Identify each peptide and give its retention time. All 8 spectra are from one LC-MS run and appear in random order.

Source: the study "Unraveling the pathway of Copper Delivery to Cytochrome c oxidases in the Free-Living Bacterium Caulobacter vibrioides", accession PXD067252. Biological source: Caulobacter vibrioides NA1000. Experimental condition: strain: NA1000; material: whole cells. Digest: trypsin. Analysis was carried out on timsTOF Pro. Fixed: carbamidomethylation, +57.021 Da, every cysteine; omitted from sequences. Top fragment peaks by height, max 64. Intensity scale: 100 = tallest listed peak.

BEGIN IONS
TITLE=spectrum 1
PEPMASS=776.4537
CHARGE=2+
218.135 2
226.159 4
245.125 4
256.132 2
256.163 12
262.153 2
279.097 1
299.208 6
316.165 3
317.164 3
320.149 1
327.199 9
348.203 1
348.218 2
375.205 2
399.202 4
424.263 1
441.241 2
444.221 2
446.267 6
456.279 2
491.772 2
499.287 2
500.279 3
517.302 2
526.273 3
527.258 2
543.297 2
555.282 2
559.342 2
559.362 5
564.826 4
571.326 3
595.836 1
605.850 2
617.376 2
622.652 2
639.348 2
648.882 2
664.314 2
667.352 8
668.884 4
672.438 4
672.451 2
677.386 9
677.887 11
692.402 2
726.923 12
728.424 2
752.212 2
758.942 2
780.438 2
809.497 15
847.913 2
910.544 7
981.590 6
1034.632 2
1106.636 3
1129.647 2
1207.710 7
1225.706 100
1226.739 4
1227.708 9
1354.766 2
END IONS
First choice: VVGAPFATHLIVTAR
Estimated probability: 99%
What each peak is:
mz,ion
1225.706,y11
809.497,y7
256.163,b3
726.923,y14++
677.887,y13++ isotope
677.386,y13++
327.199,b4
667.352,internal PFATHL
910.544,y8
1207.710,y11-H2O
981.590,y9
446.267,y4
299.208,a4
559.362,y5
564.826,y10++
668.884,y13-NH3++
672.438,y6
316.165,internal APF
571.326,b6
1106.636,b11
648.882,y12++
424.263,b5
Eluted at 39.6 min

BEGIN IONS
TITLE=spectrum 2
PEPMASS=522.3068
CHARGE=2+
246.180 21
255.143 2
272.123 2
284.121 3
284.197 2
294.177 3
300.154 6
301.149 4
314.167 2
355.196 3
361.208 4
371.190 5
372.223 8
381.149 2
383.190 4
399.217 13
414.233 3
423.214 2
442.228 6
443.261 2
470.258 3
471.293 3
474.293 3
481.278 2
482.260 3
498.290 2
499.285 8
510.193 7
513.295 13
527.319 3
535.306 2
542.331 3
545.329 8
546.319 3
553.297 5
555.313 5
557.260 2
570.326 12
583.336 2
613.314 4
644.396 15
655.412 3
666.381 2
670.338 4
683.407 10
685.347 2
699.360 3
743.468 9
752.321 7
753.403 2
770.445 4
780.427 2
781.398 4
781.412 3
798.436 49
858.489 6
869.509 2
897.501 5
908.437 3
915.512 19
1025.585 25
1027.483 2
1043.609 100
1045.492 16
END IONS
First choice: KGDVVALDVK
Estimated probability: 99%
What each peak is:
mz,ion
1043.609,precursor
798.436,b8
246.180,y2
915.512,y9
644.396,y6
513.295,precursor-H2O++
570.326,b6
683.407,b7
743.468,y7
499.285,b5
545.329,y5
300.154,internal ALD
858.489,y8
371.190,internal GDVV
553.297,b6-NH3
897.501,b9
361.208,y3
301.149,b3
383.190,b4-NH3
781.412,b8-NH3
527.319,y5-H2O
482.260,b5-NH3
655.412,a7
474.293,y4
284.121,b3-NH3
542.331,a6
471.293,a5
272.123,internal GDV
869.509,a9
481.278,b5-H2O
666.381,b7-NH3
284.197,internal VAL
780.427,b8-H2O
Eluted at 26.1 min

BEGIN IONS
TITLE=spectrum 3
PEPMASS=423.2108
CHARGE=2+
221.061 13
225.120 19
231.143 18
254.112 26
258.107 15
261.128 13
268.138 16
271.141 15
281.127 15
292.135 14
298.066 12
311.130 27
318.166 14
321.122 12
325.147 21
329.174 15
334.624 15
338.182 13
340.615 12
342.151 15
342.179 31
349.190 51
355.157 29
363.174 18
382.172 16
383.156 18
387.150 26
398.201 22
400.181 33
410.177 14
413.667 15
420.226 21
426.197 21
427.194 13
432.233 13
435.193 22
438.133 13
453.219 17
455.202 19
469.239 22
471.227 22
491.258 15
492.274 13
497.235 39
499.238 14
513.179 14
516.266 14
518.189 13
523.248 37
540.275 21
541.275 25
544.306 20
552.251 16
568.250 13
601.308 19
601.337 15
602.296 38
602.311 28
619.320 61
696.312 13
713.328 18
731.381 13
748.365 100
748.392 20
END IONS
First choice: PEQAAAMK
Estimated probability: 98%
What each peak is:
mz,ion
748.365,y7
619.320,y6
349.190,y3
497.235,b5
602.296,y6-NH3
400.181,internal EQAA
342.179,internal QAAA
355.157,b3
398.201,a4
469.239,a5
426.197,b4
420.226,y4
271.141,internal QAA
491.258,y5
261.128,y2-NH3
Eluted at 20.3 min

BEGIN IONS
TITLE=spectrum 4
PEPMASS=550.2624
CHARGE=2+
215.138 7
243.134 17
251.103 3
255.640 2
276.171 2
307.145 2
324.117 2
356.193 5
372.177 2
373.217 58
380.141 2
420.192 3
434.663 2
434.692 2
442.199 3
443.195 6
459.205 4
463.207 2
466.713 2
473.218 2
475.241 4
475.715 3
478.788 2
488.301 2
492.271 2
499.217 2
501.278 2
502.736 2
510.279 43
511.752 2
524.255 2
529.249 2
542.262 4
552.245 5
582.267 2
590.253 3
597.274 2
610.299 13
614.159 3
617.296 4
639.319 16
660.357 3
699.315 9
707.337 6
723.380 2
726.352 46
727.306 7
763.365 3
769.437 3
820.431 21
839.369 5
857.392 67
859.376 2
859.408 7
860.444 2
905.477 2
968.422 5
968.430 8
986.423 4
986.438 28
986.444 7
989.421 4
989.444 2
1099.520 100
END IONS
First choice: LEMSEHPTR
Estimated probability: 99%
What each peak is:
mz,ion
1099.520,precursor
857.392,y7
373.217,y3
726.352,y6
510.279,y4
986.438,y8
243.134,b2
639.319,y5
699.315,a6
727.306,b6
215.138,a2
443.195,b4-H2O
356.193,y3-NH3
968.422,y8-H2O
590.253,b5
420.192,y7-H2O++
255.640,y4++
463.207,b8++
492.271,y4-H2O
276.171,y2
Eluted at 25.8 min

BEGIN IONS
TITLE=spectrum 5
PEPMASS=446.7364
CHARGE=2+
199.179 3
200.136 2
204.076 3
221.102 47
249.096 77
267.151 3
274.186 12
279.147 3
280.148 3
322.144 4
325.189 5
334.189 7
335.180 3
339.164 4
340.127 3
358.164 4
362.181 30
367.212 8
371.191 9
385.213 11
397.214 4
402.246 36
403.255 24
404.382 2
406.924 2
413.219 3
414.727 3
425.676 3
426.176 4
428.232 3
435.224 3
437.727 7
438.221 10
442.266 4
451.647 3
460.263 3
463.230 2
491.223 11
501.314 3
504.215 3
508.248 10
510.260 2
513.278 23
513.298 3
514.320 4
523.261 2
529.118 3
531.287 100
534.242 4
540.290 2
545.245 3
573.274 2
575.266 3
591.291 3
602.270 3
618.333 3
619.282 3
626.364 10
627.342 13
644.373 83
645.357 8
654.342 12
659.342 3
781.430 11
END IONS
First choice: (-18.01)-EHLEQVR
Estimated probability: 90%
What each peak is:
mz,ion
531.287,y4
644.373,y5
249.096,b2
221.102,a2
402.246,y3
362.181,b3
513.278,y4-H2O
627.342,y5-NH3
274.186,y2
491.223,b4
781.430,y6
438.221,precursor-NH3++
508.248,internal HLEQ
626.364,y5-H2O
371.191,internal LEQ
437.727,precursor-H2O++
334.189,a3
591.291,a5
619.282,b5
463.230,a4
Eluted at 13.6 min

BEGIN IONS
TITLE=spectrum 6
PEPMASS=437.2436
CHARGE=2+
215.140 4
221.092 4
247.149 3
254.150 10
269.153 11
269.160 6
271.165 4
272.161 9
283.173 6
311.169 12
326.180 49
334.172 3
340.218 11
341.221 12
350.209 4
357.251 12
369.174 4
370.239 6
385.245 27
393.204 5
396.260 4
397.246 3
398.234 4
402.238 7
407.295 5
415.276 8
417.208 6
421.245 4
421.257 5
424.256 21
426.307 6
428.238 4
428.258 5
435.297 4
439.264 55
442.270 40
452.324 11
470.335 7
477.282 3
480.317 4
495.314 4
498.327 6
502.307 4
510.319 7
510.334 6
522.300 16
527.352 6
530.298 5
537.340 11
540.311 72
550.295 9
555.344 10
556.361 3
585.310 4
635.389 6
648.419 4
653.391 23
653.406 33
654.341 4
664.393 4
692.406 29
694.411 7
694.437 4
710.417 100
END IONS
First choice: YGLTLGIH
Estimated probability: 99%
What each peak is:
mz,ion
710.417,y7
540.311,y5
439.264,y4
326.180,y3
692.406,y7-H2O
385.245,internal GLTL
653.391,y6
522.300,y5-H2O
254.150,internal GLT-H2O
272.161,internal GLT
635.389,y6-H2O
269.160,y2
417.208,b4-H2O
530.298,b5-H2O
421.257,y4-H2O
428.238,precursor-H2O++
221.092,b2
215.140,internal LT
334.172,b3
Eluted at 36.0 min

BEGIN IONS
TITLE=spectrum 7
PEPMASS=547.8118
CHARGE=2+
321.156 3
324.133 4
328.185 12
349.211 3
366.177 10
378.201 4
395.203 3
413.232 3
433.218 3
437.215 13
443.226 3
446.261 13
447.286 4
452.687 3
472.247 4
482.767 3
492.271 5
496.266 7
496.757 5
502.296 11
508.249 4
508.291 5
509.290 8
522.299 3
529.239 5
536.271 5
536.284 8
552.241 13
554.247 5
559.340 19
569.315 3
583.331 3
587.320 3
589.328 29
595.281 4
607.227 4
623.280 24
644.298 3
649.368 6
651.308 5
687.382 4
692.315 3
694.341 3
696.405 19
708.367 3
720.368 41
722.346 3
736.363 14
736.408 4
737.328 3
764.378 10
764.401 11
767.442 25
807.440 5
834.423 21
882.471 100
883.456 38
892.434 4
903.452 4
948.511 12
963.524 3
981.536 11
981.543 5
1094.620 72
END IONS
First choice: LVDAHIDAIK
Estimated probability: 99%
What each peak is:
mz,ion
882.471,y8
1094.620,precursor
767.442,y7
559.340,y5
696.405,y6
437.215,internal DAHI
446.261,y4
948.511,b9
328.185,b3
981.536,y9
764.401,b7
366.177,internal HID
536.284,b5
649.368,b6
508.291,a5
324.133,internal DAH
963.524,y9-H2O
Eluted at 26.9 min

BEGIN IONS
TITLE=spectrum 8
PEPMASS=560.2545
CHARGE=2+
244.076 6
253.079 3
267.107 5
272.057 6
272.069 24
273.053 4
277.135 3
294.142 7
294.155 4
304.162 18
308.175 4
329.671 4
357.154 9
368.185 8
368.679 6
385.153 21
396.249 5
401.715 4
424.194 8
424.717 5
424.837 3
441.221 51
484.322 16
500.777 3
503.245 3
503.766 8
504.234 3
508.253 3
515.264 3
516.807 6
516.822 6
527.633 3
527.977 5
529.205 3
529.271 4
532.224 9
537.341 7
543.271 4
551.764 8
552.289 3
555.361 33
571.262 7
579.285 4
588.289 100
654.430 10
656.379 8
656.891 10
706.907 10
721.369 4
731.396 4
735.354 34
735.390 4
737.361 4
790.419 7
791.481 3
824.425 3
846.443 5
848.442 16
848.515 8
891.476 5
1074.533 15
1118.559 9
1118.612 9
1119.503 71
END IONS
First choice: (-18.01)-ECLFFHER
Estimated probability: 90%
What each peak is:
mz,ion
588.289,y4
1119.503,precursor
441.221,y3
735.354,y5
272.069,b2
385.153,b3
304.162,y2
848.442,y6
357.154,a3
532.224,b4
368.185,y5++
424.194,y3-NH3
571.262,y4-NH3
244.076,a2
267.107,internal HE
424.717,y6++
Eluted at 28.9 min